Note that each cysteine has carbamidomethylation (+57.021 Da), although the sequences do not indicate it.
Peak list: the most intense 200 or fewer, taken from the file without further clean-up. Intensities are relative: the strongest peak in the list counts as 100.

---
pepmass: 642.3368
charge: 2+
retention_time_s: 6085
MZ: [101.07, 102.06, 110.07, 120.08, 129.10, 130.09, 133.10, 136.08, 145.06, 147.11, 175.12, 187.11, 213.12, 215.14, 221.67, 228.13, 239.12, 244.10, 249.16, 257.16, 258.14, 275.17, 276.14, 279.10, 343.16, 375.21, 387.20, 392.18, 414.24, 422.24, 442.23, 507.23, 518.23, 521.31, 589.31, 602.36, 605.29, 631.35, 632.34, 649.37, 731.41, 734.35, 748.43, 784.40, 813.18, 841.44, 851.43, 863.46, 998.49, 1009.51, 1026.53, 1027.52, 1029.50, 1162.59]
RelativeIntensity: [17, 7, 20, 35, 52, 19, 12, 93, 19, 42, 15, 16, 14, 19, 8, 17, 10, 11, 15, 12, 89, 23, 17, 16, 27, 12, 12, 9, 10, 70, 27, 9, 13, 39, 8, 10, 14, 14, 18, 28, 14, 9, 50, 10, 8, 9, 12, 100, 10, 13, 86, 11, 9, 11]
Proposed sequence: SGLYDVQVFQK - 0.99
Elemental formula: C59H90N14O18
Theoretical neutral mass: 1282.6558 Da
Precursor error: +2.6 ppm
Matched intensity: 75%
Cleavages seen: 9 of 10
Order not fixed by the main ion series: S1-G2
Labelled peaks:
- y1, 147.11
- y2, 275.17
- y3, 422.24
- y4, 521.31
- y5, 649.37
- y6, 748.43
- y7, 863.46
- y8, 1026.53
- b2, 145.06
- b3, 258.14
- b9, 1009.51
- y1-H2O, 129.10
- y1-NH3, 130.09
- y2-H2O, 257.16
- y5-NH3, 632.34
- y6-NH3, 731.41
- b5-H2O, 518.23
- internal VQ, 228.13
- internal FQ, 276.14
- internal YD, 279.10
- internal DVQ, 343.16
- internal QVF, 375.21
- internal LYD, 392.18
- internal DVQV, 442.23
- immonium Q, 101.07
- immonium F, 120.08
- immonium Y, 136.08

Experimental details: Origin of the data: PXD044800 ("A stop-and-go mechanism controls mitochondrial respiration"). The sample analysed here came from Saccharomyces cerevisiae. Sample conditions: material: mitochondria. Digestion was done with trypsin. The instrument was Orbitrap Exploris 480.